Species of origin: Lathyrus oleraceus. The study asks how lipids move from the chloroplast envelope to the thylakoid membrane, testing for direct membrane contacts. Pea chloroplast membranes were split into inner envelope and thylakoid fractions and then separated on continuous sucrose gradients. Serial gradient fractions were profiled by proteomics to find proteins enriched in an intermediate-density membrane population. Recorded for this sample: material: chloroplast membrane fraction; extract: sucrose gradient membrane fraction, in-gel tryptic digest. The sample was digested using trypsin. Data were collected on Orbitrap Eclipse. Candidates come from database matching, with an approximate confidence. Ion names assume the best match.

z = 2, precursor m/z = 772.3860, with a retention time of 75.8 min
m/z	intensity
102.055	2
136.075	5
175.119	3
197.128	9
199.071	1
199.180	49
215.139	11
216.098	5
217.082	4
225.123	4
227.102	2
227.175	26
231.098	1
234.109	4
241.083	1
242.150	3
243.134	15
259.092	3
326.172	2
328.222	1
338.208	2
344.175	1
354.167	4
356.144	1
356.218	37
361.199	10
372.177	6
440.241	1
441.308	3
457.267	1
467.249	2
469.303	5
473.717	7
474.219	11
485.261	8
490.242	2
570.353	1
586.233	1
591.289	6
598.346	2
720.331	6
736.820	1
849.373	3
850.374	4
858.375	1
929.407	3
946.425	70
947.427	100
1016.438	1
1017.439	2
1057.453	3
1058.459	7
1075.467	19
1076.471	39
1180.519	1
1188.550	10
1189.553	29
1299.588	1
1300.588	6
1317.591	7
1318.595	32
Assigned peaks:
946.425: y7
199.180: a2
356.218: b3
227.175: b2
1075.467: y8
243.134: internal-IE
215.139: internal-IE-CO
1188.550: y9
361.199: y2
485.261: internal-IEIE
473.717: y7 2+
1317.591: y10
591.289: y4
720.331: y5
372.177: internal-EIE
469.303: b4
354.167: internal-EIE-H2O
225.123: internal-IE-H2O
259.092: internal-EE
175.119: y1
441.308: a4
929.407: y7-NH3
1057.453: y8-H2O
849.373: y6
338.208: b3-H2O
102.055: imm(E)
490.242: y3
227.102: internal-EP
598.346: b5
328.222: a3
231.098: internal-ET
356.144: internal-EPE
1299.588: y10-H2O
241.083: internal-EE-H2O
586.233: internal-PEETE
344.175: y2-NH3
570.353: a5
Shortlist: {"LIEIEPEETEWR": 0.99}
Modifications: none
Theoretical neutral mass: 1542.7566 Da
Precursor mass error: +0.6 ppm
Backbone bonds with an ion: 10 of 11
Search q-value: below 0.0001
From protein: Chloroplast lumen common family protein (KIW84_031785, A0A9D5B0S9)
Organism: Pisum sativum